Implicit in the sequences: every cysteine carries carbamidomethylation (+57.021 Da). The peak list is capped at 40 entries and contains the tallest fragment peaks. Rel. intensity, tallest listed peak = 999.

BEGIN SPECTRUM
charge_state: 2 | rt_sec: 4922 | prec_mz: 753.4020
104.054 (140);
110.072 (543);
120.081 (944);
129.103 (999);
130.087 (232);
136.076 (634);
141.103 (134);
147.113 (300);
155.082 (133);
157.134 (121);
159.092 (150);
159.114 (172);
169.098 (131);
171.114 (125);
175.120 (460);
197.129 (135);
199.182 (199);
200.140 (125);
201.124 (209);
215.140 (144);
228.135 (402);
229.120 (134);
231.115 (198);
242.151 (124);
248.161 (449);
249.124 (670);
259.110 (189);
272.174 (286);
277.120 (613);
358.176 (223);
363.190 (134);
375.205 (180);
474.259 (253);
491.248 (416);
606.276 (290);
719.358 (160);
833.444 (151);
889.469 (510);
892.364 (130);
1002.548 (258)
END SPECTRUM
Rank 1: EFVQLGLIDGADTK
Match confidence: 99%
PTMs: none
Molecular formula: C67H108N16O23
Calculated monoisotopic mass: 1504.7773 Da
Precursor mass error: +8.0 ppm
Source protein: Threonine synthase (thrC, Q1PUL7)
Position in protein: 259-272
Protein's organism: Kuenenia stuttgartiensis
Residues whose order the peaks leave open: E1-F2, V3-Q4, G6-L7, G10-A11
Peaks accounted for: 129.103: y1-H2O, 120.081: immonium F, 249.124: a2, 277.120: b2, 889.469: y9, 248.161: y2, 491.248: y5, 228.135: int(VQ), 147.113: y1, 606.276: y6, 1002.548: y10, 130.087: y1-NH3, 358.176: b3-H2O, 201.124: int(ID-CO), 259.110: b2-H2O, 375.205: int(FVQ), 719.358: y7, 229.120: int(ID), 363.190: y3, 200.140: int(VQ-CO), 171.114: int(LG), 242.151: int(QL)

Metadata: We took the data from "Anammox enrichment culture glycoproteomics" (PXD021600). Species listed for the study: Candidatus Kuenenia stuttgartensis and Candidatus Brocadia sapporoensis. Digestion protease: trypsin. Data were collected with HCD fragmentation on Q Exactive.